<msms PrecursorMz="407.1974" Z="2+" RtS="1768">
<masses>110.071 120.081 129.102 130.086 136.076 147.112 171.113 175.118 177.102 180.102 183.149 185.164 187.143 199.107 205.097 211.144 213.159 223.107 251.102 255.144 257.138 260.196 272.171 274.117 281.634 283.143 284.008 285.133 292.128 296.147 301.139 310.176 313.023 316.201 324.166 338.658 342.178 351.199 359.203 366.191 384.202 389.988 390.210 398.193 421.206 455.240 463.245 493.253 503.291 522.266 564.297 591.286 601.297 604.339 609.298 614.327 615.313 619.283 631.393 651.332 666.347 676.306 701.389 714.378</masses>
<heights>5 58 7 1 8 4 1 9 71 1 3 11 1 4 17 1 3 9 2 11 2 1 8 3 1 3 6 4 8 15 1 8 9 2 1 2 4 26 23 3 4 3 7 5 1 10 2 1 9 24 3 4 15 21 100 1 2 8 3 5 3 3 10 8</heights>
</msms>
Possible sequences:
  GFSYSPR | near certain, 98%
Precursor error: -1.8 ppm
Share of listed intensity explained: 62%
Protein: Zinc finger protein 227 (ZNF227, Q86WZ6)
Protein positions: 258-264
Taxon: Homo sapiens
Order not shown by the fragments: G1-F2
Marked peaks:
- immonium F, 120.081
- immonium Y, 136.076
- y(1), 175.118
- a(2), 177.102
- b(2), 205.097
- internal SY-CO, 223.107
- internal SY, 251.102
- y(2)-NH3, 255.144
- y(2), 272.171
- b(3)-H2O, 274.117
- b(3), 292.128
- y(5)-H2O^2, 296.147
- y(3)-NH3, 342.178
- y(3), 359.203
- precursor-H2O^2, 398.193
- y(4), 522.266
- y(5)-H2O, 591.286
- y(5), 609.298

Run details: Origin (species): Homo sapiens. Enzymatic digestion was performed using trypsin. Fragmentation technique: HCD.